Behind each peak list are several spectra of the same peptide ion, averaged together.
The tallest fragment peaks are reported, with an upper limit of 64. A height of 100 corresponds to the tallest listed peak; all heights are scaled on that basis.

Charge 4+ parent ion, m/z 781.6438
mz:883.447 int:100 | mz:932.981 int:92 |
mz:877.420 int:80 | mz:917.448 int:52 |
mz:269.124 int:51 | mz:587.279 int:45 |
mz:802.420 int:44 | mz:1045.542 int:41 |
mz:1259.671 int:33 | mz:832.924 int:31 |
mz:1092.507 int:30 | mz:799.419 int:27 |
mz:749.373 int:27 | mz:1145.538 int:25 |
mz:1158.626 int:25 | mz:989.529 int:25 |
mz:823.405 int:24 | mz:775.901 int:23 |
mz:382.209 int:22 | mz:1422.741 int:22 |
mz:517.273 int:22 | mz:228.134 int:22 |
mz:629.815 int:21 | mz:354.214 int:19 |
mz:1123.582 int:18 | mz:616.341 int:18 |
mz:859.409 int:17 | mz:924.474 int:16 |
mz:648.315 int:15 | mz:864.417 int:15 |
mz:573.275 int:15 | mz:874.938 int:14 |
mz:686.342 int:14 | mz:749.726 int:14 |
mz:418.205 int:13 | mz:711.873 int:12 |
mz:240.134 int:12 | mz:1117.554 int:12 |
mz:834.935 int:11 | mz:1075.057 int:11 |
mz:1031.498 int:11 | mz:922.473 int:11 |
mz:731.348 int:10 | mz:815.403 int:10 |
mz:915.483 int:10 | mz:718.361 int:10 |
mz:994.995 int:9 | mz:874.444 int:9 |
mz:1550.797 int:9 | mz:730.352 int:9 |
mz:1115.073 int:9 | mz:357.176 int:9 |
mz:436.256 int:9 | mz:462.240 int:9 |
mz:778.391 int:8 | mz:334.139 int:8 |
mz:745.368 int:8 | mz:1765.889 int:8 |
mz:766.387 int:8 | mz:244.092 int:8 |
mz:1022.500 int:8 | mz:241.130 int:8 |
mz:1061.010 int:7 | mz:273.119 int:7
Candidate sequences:
- FGEKWTQPGN[+0.9840]IVTNGAYTLKDWVVNER | probable, 95%
Chemical formula: C142H211N37O43
Backbone bonds with an ion: 18 of 26
Protein: Periplasmic oligopeptide-binding protein OppA (oppA, P23843)
Protein positions: 201-227
Taxon: Escherichia coli
Residues the ladder does not order: F1-E3, T6-Q7, P8-G9, I11-V12, G15-A16, N25-R27
Fragment assignments: 883.447 [y15^2+] | 877.420 [b7] | 917.448 [y7] | 802.420 [y6] | 1045.542 [y8] | 1259.671 [y10] | 832.924 [y14^2+] | 1158.626 [y9] | 989.529 [y17^2+] | 775.901 [y13^2+] | 1422.741 [y11] | 517.273 [y4] | 616.341 [y5] | 859.409 [b7-H2O] | 924.474 [y16-NH3^2+] | 648.315 [b5] | 874.938 [y15-NH3^2+] | 749.726 [y20^3+] | 418.205 [y3] | 711.873 [y11^2+] | 1031.498 [b9] | 731.348 [b6-H2O] | 874.444 [y15-H2O^2+] | 1550.797 [y13] | 1115.073 [y20-H2O^2+] | 462.240 [b4] | 334.139 [b3] | 1765.889 [y15] | 244.092 [internal NE] | 273.119 [internal TNG]

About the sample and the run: Taxonomy: Escherichia coli. MS2 fragmentation method: HCD.